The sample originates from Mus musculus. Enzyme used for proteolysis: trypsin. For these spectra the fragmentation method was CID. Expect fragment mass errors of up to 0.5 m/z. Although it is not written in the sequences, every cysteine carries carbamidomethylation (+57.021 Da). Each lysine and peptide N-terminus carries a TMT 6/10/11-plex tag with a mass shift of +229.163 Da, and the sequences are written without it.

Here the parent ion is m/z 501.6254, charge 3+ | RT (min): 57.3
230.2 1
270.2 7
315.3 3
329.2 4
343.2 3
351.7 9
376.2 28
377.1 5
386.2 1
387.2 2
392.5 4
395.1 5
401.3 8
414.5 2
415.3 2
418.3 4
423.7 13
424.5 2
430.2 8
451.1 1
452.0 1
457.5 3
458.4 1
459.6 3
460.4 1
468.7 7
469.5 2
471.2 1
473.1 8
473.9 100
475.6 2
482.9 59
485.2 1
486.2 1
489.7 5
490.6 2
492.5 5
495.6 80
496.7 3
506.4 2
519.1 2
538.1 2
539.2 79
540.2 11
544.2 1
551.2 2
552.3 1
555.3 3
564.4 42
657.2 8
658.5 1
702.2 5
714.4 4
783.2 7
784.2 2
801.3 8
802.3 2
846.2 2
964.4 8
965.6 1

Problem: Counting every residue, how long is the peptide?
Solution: It contains 9 residues.

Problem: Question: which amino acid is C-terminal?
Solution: Lysine [K].

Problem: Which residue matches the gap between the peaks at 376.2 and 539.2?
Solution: The spacing of 163.0 matches tyrosine (Y), whose residue mass is 163.1.

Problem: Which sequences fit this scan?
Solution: LNSIGSYYK
Conf.: very high

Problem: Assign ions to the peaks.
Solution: {"270.2": "y2^2", "329.2": "b4^2", "343.2": "b1", "351.7": "y3^2", "376.2": "y1", "377.1": "y1 iso1", "395.1": "y4^2", "401.3": "b6^2", "423.7": "y5^2", "473.9": "b7-18^2", "482.9": "b7^2", "495.6": "p-18^3", "539.2": "y2", "540.2": "y2 iso1", "555.3": "b8-18^2", "564.4": "b8^2", "657.2": "b4", "702.2": "y3", "714.4": "b5", "801.3": "b6", "802.3": "b6 iso1", "846.2": "y5", "964.4": "b7", "965.6": "b7 iso1"}

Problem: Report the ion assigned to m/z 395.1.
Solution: m/z 395.1, ion y4^2, the last 4 residues (SYYK), charge 2+.

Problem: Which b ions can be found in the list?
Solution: b1, b4, b5, b6, b7 and b8.